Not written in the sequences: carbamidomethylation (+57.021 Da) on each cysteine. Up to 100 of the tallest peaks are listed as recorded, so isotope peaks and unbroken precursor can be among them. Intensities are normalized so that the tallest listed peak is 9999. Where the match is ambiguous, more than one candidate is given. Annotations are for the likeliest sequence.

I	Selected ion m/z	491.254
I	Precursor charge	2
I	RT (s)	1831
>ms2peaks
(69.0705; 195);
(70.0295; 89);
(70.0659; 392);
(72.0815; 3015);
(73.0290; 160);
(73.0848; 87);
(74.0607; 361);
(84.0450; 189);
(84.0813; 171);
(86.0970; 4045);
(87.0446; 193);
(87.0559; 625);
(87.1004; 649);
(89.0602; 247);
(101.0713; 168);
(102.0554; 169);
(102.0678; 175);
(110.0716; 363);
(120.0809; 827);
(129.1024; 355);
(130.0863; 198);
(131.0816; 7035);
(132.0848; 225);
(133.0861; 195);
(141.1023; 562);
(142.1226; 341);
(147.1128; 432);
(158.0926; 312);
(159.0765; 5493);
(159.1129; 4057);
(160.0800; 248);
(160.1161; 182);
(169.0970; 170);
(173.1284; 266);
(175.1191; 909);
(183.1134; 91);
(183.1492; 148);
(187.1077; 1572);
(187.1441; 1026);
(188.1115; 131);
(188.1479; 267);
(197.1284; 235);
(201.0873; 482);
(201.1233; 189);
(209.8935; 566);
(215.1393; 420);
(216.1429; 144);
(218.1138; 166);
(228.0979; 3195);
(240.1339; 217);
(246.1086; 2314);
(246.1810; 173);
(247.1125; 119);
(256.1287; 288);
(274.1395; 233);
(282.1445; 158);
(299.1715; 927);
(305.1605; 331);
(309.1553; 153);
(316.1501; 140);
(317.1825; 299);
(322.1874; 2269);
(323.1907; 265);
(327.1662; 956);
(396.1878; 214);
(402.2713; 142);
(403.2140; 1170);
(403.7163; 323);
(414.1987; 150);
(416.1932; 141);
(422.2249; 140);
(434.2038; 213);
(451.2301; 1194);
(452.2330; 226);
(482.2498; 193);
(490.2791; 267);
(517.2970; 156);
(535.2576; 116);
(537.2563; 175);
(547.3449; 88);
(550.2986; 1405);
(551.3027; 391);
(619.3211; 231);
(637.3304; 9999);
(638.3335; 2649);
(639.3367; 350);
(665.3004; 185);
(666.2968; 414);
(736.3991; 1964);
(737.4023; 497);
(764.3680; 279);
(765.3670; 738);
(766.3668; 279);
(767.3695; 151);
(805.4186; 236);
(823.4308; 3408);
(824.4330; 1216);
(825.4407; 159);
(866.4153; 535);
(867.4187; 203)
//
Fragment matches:
ion	m/z
immonium V	72.08
immonium V M+1	73.08
immonium E-H2O	84.05
immonium E	102.06
immonium F	120.08
a2	131.08
a2 M+1	132.08
y1-NH3	158.09
b2	159.08
int SV-CO	159.11
b2 M+1	160.08
int SV-CO M+1	160.12
int SV-H2O	169.10
y1	175.12
int SV	187.11
int SV M+1	188.11
a3	218.11
b3-H2O	228.10
b3	246.11
b3 M+1	247.11
int SVS-H2O	256.13
int SVS	274.14
y2-NH3	305.16
int SVE	316.15
y2	322.19
y2 M+1	323.19
b4-H2O	327.17
y7-H2O++	403.21
y7-H2O++ M+1	403.72
b5-H2O	414.20
y3-NH3	434.20
y3	451.23
y3 M+1	452.23
prec-H2O++	482.25
y4	550.30
y4 M+1	551.30
y5-H2O	619.32
y5	637.33
y5 M+1	638.33
y5 M+2	639.34
y6	736.40
y6 M+1	737.40
y7-H2O	805.42
y7	823.43
y7 M+1	824.43
y7 M+2	825.44
Peptide call: SASVSVEFR
Chance of being right: 0.99
Chemical formula: C42H68N12O15; Calculated monoisotopic mass: 980.4927 Da; Share of listed intensity explained: 75%; Bonds covered: 7 of 8; Protein: Stress-induced protein (H16_A0952, Q0KD24); Residues: 28-36; Neutral mass: 980.493 Da

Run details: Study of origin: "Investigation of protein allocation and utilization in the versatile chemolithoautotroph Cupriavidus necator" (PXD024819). Sample source (organism): Cupriavidus necator H16. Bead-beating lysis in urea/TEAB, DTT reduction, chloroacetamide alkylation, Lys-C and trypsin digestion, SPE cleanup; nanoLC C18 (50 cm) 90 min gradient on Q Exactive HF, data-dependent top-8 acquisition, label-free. Recorded for this sample: strain: H16 (DSM 428); genome: GCA_000009285.2; material: whole cells; setting: chemostat steady state; medium: minimal medium, ammonium limitation (fructose carbon source); dilution rate: 0.25 per hour. Proteolysis was carried out with trypsin. Setup: Q Exactive HF, HCD.